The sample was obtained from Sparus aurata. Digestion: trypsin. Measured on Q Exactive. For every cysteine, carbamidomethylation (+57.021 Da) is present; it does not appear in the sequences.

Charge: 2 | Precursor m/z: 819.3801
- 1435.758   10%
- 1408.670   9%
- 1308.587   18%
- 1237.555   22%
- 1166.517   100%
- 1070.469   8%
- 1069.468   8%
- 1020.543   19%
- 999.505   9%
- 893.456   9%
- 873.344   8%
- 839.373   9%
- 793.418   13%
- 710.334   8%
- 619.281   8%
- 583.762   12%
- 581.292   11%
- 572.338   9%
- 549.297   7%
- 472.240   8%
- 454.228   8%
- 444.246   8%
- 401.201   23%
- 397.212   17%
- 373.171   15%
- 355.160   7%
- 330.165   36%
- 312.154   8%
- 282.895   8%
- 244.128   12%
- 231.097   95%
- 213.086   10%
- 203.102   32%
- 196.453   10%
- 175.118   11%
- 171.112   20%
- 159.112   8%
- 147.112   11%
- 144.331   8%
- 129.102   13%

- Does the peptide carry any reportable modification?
  No, nothing to report.

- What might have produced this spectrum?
  TEVAAPTEEETGEFK
Estimated confidence: high

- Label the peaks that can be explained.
  y1 = 147.112 | y5 = 581.292 | y6 = 710.334 | y7 = 839.373 | y9 = 1069.468 | y10 = 1166.517 | y10++ = 583.762 | y11 = 1237.555 | y11++ = 619.281 | y12 = 1308.587 | b2 = 231.097 | b3 = 330.165 | b4 = 401.201 | b5 = 472.240 | y1-H2O = 129.102 | b2-H2O = 213.086 | b3-H2O = 312.154 | b5-H2O = 454.228 | a2 = 203.102 | a5 = 444.246 | VA internal = 171.112 | y9 M+1 = 1070.469

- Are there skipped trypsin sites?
  No missed sites.

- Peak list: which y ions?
  y1, y5, y6, y7, y9, y10, y11 and y12.

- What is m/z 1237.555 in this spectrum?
  Ion y11 is the peak at m/z 1237.555: the last 11 residues (APTEEETGEFK), charge 1+.